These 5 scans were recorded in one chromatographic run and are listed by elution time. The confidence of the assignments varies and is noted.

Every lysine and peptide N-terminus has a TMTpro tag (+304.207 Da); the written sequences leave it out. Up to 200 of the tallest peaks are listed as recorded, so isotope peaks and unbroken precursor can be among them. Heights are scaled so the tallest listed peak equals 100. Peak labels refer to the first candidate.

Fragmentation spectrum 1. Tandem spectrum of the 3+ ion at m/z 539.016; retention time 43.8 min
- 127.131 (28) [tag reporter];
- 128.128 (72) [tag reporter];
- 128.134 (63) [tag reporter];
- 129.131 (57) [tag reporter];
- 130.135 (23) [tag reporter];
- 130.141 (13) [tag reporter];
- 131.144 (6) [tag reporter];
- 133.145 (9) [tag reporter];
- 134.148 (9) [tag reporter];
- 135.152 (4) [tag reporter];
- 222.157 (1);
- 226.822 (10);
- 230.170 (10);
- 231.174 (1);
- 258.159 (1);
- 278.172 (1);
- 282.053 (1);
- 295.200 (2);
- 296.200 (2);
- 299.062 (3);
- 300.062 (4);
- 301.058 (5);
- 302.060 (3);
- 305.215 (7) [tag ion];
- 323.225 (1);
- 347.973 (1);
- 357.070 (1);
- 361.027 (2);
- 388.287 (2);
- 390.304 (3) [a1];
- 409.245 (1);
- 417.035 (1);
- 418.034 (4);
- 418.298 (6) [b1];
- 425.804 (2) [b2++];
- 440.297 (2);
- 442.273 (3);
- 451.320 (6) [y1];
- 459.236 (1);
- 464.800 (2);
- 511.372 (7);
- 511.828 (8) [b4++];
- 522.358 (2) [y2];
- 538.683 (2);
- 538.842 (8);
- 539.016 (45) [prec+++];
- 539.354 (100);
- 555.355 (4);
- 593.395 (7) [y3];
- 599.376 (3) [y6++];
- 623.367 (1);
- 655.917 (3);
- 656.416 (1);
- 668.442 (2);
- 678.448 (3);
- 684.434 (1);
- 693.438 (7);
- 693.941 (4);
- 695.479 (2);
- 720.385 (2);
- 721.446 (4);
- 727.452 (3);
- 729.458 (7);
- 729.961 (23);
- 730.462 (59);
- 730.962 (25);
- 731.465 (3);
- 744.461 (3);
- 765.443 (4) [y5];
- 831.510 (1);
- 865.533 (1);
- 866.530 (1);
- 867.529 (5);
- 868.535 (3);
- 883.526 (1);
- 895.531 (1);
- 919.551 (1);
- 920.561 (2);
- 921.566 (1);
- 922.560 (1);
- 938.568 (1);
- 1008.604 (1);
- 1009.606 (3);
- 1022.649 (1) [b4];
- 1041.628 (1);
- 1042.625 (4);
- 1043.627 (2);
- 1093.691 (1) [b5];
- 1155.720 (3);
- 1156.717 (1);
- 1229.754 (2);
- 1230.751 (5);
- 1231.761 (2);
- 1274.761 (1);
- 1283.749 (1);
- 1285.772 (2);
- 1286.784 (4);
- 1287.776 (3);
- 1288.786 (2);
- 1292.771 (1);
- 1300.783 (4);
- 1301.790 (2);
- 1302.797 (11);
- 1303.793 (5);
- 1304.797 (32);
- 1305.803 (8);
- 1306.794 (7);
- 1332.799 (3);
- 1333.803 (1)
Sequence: IKGDAAK
Match confidence: strong
Protein's organism: Bdellovibrio bacteriovorus
Precursor neutral mass: 1614.026 Da

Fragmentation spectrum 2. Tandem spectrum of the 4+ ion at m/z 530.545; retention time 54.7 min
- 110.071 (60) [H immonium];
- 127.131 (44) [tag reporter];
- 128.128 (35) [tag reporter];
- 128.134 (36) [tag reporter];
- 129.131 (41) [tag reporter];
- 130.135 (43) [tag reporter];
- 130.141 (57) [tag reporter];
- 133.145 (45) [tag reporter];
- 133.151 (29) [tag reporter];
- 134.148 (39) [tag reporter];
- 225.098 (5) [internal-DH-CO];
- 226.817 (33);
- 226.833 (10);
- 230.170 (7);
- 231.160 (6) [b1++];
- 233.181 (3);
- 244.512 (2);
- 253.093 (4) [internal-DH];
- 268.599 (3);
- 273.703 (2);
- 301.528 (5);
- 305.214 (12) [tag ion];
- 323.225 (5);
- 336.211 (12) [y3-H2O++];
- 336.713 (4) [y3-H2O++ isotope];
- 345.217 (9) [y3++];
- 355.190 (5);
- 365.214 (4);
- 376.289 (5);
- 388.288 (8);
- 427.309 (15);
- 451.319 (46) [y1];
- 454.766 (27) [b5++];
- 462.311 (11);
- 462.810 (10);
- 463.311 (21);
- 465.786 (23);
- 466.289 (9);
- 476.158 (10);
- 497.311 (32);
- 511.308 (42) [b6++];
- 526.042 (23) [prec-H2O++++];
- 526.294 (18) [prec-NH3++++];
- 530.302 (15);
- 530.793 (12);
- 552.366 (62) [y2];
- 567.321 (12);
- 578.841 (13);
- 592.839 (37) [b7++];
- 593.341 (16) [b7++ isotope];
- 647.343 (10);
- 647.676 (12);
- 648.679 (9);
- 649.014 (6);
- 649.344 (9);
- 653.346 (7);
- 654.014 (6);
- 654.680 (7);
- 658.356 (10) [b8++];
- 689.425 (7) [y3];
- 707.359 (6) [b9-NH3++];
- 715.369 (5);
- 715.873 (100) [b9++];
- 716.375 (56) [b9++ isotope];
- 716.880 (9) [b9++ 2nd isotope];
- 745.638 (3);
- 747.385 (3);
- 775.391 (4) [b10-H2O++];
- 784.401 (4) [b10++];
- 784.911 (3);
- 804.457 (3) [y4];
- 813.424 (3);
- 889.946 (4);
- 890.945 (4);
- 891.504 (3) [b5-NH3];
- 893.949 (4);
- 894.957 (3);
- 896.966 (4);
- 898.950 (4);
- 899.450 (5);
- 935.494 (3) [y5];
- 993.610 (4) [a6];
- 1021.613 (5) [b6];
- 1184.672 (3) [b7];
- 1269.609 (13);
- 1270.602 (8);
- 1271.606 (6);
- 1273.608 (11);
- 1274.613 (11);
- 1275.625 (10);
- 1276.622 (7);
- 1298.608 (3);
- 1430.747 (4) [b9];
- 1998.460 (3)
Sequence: RLYGNLYMDHTK
Match confidence: very strong
Protein's organism: Bdellovibrio bacteriovorus
Precursor neutral mass: 2118.151 Da

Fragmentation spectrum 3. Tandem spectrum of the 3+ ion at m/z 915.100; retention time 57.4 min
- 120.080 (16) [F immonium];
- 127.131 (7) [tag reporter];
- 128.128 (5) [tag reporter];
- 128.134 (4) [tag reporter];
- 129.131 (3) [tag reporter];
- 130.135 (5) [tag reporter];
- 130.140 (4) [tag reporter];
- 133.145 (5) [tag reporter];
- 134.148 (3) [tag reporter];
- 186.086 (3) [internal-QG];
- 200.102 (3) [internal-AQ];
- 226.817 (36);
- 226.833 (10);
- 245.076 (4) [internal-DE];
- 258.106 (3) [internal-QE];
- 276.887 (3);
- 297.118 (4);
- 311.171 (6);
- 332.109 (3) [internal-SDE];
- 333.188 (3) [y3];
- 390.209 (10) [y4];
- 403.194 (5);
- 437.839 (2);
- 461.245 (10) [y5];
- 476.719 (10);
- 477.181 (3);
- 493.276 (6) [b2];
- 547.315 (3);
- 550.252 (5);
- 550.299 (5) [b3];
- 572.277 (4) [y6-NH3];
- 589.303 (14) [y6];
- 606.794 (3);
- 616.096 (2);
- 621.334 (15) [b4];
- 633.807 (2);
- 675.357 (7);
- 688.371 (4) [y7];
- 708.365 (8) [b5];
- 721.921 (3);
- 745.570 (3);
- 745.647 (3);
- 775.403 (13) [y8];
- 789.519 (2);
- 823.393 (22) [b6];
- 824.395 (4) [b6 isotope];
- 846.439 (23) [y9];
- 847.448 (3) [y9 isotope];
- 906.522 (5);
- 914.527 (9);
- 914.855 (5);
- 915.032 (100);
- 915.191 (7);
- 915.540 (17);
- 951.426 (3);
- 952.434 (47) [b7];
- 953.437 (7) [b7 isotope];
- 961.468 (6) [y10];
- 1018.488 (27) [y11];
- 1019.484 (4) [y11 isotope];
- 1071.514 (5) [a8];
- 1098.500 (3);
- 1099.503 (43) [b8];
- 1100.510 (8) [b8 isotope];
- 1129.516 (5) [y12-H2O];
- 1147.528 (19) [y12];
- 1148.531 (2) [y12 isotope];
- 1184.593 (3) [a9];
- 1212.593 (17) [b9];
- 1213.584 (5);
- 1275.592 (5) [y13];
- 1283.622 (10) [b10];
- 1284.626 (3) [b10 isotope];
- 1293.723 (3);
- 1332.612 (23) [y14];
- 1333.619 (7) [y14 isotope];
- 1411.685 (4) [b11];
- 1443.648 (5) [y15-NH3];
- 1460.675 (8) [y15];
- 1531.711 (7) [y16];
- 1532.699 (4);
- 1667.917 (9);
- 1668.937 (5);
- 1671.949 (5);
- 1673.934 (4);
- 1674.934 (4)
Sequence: GMGASDEFIAQGQEGDASVQAGGTR
Match confidence: very strong
Protein's organism: Bdellovibrio bacteriovorus
Precursor neutral mass: 2742.278 Da

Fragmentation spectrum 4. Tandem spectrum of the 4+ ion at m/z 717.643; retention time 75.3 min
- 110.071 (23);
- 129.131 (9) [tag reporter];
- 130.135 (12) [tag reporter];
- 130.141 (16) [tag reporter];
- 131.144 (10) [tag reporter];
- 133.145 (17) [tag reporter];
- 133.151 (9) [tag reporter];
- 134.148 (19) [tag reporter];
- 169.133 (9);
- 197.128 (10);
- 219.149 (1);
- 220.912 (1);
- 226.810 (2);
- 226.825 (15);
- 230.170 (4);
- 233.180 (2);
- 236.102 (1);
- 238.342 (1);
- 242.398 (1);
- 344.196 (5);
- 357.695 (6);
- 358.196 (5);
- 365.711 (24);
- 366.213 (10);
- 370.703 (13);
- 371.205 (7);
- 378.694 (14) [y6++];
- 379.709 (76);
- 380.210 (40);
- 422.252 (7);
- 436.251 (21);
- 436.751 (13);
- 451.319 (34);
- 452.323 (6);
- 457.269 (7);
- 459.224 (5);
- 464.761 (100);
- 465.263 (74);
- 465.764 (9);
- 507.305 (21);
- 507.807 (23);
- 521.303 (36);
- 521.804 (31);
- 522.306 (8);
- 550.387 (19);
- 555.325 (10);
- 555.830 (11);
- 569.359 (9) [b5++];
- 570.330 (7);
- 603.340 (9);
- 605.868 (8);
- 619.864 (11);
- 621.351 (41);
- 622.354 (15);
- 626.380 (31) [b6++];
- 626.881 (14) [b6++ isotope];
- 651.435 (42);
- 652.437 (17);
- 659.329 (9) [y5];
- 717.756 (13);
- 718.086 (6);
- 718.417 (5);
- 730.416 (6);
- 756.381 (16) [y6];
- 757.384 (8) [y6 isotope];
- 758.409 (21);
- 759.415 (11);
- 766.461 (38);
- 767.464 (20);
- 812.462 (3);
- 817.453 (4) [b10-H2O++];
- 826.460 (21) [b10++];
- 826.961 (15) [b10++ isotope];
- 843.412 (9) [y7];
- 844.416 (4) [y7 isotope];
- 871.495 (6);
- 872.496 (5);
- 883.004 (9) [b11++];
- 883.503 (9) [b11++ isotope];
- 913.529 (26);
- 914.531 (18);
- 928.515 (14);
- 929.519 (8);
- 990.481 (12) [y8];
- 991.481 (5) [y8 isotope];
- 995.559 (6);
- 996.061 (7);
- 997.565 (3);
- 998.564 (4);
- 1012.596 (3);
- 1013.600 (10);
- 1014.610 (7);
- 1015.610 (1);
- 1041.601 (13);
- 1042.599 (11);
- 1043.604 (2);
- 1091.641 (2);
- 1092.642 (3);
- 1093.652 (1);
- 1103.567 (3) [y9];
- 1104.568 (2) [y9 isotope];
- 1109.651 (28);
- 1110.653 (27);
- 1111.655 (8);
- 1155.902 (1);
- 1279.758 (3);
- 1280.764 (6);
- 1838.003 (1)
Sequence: LTGEKNPSSELLFSPPMQQR
Match confidence: strong
Protein's organism: Bdellovibrio bacteriovorus
Precursor neutral mass: 2866.543 Da

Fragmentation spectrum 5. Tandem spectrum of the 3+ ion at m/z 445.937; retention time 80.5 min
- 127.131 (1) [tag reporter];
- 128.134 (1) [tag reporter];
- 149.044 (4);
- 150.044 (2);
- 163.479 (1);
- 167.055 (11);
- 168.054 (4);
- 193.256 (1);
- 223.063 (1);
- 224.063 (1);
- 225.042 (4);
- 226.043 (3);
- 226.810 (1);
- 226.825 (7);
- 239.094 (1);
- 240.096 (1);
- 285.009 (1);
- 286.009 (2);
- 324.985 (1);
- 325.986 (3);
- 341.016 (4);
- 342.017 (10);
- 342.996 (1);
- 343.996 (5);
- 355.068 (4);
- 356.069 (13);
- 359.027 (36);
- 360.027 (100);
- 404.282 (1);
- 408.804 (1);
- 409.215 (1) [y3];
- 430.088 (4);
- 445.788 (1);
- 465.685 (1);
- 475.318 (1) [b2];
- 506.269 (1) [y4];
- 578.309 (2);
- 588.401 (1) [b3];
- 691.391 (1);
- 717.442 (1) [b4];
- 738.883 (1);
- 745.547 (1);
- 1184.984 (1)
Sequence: AVLEIPSFR
Match confidence: weak
Precursor neutral mass: 1334.789 Da

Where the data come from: This sample is of Bdellovibrio bacteriovorus HD100 origin. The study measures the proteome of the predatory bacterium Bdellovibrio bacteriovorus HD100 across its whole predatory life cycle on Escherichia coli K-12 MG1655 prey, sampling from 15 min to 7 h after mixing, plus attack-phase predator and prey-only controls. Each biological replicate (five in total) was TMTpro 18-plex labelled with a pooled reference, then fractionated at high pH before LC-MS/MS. Recorded for this sample: strain: HD100 and K-12 MG1655; material: cell pellet; genotype: wild type; medium: Ca/HEPES buffer. The protease here was trypsin. Data acquired on Orbitrap Fusion Lumos.